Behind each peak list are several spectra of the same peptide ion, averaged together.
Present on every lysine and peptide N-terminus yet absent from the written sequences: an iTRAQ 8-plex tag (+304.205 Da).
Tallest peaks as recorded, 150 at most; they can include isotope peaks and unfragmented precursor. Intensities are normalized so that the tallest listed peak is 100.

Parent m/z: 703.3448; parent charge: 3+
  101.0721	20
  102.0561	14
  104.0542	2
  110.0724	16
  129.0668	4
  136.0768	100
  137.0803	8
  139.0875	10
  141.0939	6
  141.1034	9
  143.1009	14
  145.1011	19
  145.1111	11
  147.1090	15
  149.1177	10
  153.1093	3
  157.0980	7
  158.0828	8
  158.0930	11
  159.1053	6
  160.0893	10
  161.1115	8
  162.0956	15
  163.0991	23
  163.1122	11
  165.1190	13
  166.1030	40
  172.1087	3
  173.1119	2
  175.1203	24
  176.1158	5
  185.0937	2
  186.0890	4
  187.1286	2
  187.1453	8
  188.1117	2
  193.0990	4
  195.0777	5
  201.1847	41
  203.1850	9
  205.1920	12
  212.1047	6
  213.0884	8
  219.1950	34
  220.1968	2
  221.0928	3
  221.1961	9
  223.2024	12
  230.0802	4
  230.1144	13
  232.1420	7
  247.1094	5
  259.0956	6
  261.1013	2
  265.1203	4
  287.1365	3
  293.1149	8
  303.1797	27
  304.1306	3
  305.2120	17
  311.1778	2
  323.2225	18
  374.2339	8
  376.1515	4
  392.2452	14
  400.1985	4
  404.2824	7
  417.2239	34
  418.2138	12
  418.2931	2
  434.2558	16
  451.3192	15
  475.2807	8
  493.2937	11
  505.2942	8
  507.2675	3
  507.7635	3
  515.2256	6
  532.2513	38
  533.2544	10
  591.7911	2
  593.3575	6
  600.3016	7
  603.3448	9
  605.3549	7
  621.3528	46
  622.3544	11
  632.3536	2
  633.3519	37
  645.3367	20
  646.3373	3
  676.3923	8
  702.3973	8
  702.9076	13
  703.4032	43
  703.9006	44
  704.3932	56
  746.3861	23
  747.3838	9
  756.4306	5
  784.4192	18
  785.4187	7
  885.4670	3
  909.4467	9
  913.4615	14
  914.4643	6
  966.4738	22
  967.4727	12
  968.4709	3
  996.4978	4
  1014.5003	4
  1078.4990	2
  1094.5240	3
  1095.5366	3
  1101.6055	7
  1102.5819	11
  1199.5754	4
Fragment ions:
- 136.0768: Y immonium
- 621.3528: b3
- 532.2513: y5
- 417.2239: y4
- 303.1797: y3
- 175.1203: y1
- 746.3861: y7
- 966.4738: y9
- 101.0721: Q immonium
- 645.3367: y6
- 784.4192: b4
- 305.2120: cleaved tag
- 913.4615: b5
- 392.2452: b1
- 102.0561: E immonium
- 967.4727: y9 isotope
- 158.0930: y1-NH3
- 493.2937: b2
- 622.3544: b3 isotope
- 533.2544: y5 isotope
- 603.3448: b3-H2O
- 909.4467: y8
- 747.3838: y7 isotope
- 137.0803: Y immonium isotope
- 475.2807: b2-H2O
- 232.1420: y2
- 785.4187: b4 isotope
- 914.4643: b5 isotope
- 515.2256: y5-NH3
- 593.3575: a3
- 756.4306: a4
- 996.4978: b6-H2O
- 1014.5003: b6
- 400.1985: y4-NH3
- 646.3373: y6 isotope
- 968.4709: y9 2nd isotope
- 885.4670: a5
- 287.1365: internal TQG
- 1095.5366: y10 isotope
- 1094.5240: y10
Shortlist:
- STQYETQGYTIN[+0.9840]NAGR, probable, 90%
- STQYETQGYTINN[+0.9840]AGR, outside chance, 10%
The site of the modification is ambiguous.
Mods: deamidation on N12; Elemental formula: C82[13C]7H138N25[15N]O33; Share of listed intensity explained: 42%; Cleavages seen: 15 of 15; From protein: Hydrogenase-1 large chain (hyaB, P0ACD8); Position in protein: 2-17; Taxon: Escherichia coli; Residues the ladder does not order: none

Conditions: Organism: Escherichia coli. Note that fragmentation was by HCD.